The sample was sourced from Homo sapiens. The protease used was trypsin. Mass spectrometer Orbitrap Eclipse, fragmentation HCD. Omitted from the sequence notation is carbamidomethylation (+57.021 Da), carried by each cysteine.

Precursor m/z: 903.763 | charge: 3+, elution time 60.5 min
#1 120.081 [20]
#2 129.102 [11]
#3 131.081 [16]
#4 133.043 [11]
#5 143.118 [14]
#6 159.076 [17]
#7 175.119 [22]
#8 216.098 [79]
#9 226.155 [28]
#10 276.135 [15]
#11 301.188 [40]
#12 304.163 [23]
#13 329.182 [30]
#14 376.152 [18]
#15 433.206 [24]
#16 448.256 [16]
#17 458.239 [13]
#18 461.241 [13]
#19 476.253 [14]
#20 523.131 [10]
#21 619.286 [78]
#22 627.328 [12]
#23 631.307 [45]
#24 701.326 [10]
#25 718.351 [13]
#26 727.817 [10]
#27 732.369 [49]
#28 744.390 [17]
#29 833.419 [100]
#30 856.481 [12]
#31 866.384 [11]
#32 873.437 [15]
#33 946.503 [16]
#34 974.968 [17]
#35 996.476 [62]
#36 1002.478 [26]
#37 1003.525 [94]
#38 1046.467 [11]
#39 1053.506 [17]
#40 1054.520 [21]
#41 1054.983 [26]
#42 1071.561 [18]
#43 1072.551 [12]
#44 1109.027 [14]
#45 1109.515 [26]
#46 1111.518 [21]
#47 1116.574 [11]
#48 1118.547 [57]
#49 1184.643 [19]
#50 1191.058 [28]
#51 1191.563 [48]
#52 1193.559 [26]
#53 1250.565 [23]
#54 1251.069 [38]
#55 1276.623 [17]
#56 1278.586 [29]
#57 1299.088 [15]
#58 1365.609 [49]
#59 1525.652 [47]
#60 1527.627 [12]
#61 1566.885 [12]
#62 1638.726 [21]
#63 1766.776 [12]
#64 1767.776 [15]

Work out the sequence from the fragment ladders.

Given a precursor m/z of 903.763 and a charge of 3+, the neutral mass equals 2708.267 Da.

y series read C-terminus first; origin at water plus a proton (19.018):
y1 175.119: +156.101 = R
y2 304.163: +129.044 = E
y3 433.206: +129.043 = E
y4 619.286: +186.080 = W
y5 732.369: +113.083 = L/I
y6 833.419: +101.050 = T
y7 946.503: +113.084 = L/I
y8 1003.525: +57.022 = G
y9 1118.547: +115.022 = D
y10 1278.586: +160.039 = C(+57.02)
y11 1365.609: +87.023 = S
y12 1525.652: +160.043 = C(+57.02)
y13 1638.726: +113.074 = L/I
y14 1766.776: +128.050 = Q
Between the last y ion and the whole peptide (MH+): 942.50 = a gap, left open

The b series goes from the N-terminus, and its starting value is a proton (1.007):
b2 159.076: +158.069 = possibly A + S, or G + T
b3 216.098: +57.022 = G
b4 329.182: +113.084 = L/I
b5 476.253: +147.071 = F
b7 718.351: +242.098 = possibly N + Q
b? 1071.561: +353.210 = a gap, left open
b? 1184.643: +113.082 = L/I

The complement of y 1766.776 lies 225.15 from b 718.351: possibly K + P

Sequence with mass gaps: {158.069}GLF{242.098}{225.15}QLCSCDGLTLWEER. Each L may be isoleucine.

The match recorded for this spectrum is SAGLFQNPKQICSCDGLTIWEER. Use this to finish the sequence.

- SA: calculated 158.069, observed 158.069
- QN: calculated 242.102, observed 242.098
- PK: calculated 225.148, observed 225.15
Calculated mass 2708.269 Da; observed 2708.267 Da.

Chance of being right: 99%
Peak identities:
120.08 imm F
131.08 a2
133.04 imm C(cam)
159.08 b2
175.12 y1
216.10 b3
226.16 internal-PK
276.14 internal-FQ
301.19 a4
304.16 y2
329.18 b4
433.21 y3
448.26 a5
458.24 b5-H2O
476.25 b5
523.13 internal-CSCD
619.29 y4
627.33 internal-PKQIC
701.33 b7-NH3
718.35 b7
732.37 y5
833.42 y6
946.50 y7
996.48 y16++
1003.53 y8
1053.51 y17++
1071.56 b10
1118.55 y9
1184.64 b11
1191.06 y19++
1191.56 y19++ M+1
1278.59 y10
1365.61 y11
1525.65 y12
1638.73 y13
1766.78 y14
1767.78 y14 M+1